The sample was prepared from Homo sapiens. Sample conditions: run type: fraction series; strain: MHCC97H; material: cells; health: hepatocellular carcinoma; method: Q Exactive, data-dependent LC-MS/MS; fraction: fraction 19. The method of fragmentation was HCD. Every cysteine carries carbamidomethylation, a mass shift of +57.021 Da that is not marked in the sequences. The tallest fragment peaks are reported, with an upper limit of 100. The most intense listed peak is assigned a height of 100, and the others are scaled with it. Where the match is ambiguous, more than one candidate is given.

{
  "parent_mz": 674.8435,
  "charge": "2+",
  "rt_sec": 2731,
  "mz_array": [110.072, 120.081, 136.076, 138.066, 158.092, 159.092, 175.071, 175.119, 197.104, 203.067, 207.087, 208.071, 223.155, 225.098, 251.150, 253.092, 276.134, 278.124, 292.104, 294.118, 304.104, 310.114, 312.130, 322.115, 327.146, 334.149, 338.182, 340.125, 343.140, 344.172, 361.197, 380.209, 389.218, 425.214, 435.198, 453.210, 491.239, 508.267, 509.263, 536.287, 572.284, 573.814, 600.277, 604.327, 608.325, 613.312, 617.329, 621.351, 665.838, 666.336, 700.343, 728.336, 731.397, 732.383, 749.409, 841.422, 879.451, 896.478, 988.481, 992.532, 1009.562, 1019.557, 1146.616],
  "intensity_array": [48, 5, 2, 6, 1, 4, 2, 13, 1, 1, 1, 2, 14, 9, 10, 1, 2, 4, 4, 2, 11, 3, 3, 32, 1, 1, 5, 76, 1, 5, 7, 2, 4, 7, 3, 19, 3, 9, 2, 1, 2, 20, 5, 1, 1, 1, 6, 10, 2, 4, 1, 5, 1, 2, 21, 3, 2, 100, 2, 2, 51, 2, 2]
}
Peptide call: DSHIFQLFWR (high, 99%)
Mods: none | Calculated monoisotopic mass: 1347.6724 Da | From protein: E3 ubiquitin-protein ligase RNF213 (RNF213, Q63HN8) | Protein positions: 1229-1238 | Organism: Homo sapiens | Observed mass: 1347.672 Da
Labelled peaks: 175.119 y1, 361.197 y2, 508.267 y3, 621.351 y4, 749.409 y5, 896.478 y6, 1009.562 y7, 1146.616 y8, 573.814 y8^2+, 617.329 y9^2+, 203.067 b2, 340.125 b3, 453.210 b4, 600.277 b5, 728.336 b6, 841.422 b7, 988.481 b8, 158.092 y1-17, 344.172 y2-17, 491.239 y3-17, 604.327 y4-17, 732.383 y5-17, 879.451 y6-17, 992.532 y7-17, 608.325 y9-18^2+, 322.115 b3-18, 435.198 b4-18, 175.071 a2, 312.130 a3, 425.214 a4, 572.284 a5, 700.343 a6, 665.838 prec-18^2+, 666.336 prec-17^2+, 197.104 int. SH-28, 207.087 int. SH-18, 223.155 int. HI-28, 225.098 int. SH, 251.150 int. HI, 276.134 int. FQ, 338.182 int. SHI, 389.218 int. IFQ, 536.287 int. FQLF, 110.072 immonium H, 120.081 immonium F, 159.092 immonium W